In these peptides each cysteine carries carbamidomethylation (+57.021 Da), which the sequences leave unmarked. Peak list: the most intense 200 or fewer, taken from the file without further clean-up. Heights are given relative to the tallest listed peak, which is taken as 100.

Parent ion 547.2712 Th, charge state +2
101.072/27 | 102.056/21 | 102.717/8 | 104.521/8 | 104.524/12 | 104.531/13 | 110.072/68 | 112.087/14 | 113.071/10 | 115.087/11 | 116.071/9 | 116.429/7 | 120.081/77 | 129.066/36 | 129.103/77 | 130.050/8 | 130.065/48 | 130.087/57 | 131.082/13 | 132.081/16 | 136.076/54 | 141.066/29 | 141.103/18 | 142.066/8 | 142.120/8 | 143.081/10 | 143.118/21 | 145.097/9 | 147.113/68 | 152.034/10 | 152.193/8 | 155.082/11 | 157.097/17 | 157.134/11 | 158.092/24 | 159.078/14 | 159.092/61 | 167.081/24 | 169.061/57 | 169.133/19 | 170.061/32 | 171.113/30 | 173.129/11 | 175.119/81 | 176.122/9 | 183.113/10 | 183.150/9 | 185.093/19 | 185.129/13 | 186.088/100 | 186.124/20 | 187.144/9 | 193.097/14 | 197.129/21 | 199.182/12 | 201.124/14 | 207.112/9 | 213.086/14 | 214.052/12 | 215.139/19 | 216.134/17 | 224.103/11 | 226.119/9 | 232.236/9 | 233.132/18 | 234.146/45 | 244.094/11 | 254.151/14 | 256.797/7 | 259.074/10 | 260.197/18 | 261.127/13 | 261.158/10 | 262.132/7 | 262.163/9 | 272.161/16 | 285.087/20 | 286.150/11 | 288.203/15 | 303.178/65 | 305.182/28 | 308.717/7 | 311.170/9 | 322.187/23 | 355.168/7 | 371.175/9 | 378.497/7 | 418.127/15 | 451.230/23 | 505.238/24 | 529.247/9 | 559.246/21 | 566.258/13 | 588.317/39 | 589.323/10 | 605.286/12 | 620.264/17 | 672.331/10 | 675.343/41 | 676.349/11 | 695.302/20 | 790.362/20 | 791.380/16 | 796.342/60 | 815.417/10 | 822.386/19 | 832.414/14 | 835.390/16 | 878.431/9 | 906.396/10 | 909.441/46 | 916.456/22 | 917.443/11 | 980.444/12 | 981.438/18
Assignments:
| m/z | ion |
|---|---|
| 129.103 | y1-H2O |
| 147.113 | y1 |
| 159.092 | immonium W |
| 130.087 | y1-NH3 |
| 234.146 | y2 |
| 675.343 | y6 |
| 588.317 | y5 |
| 171.113 | b2 |
| 305.182 | y3 |
| 916.456 | y9-CH4SO |
| 143.118 | a2 |
| 822.386 | y7 |
| 216.134 | y2-H2O |
| 272.161 | b3 |
| 254.151 | b3-H2O |
| 980.444 | y9 |
| 676.349 | y6+i |
| 286.150 | y5-NH3²⁺ |
| 589.323 | y5+i |
| 906.396 | y8-NH3 |
| 371.175 | internal-SPW |
Rank 1: LGTM(+15.99)SPWASK (confident, 99%)
PTMs: oxidation on M4
Calculated monoisotopic mass: 1092.5274 Da
Mass error: +0.4 ppm
Bond coverage: 8 of 9
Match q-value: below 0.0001
Protein: Phosphoribosylformylglycinamidine synthase (purL, A0ABR4RA34)
Organism: Bordetella bronchiseptica
Precursor neutral mass: 1092.528 Da
Order not fixed by the main ion series: P6-W7

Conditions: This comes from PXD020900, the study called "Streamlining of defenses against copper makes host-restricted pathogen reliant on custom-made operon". The biological material was derived from Bordetella bronchiseptica. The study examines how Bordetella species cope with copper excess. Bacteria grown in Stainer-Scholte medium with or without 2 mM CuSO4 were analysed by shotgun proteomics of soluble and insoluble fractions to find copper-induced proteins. The proteins were cleaved with trypsin. Acquisition instrument: Q Exactive.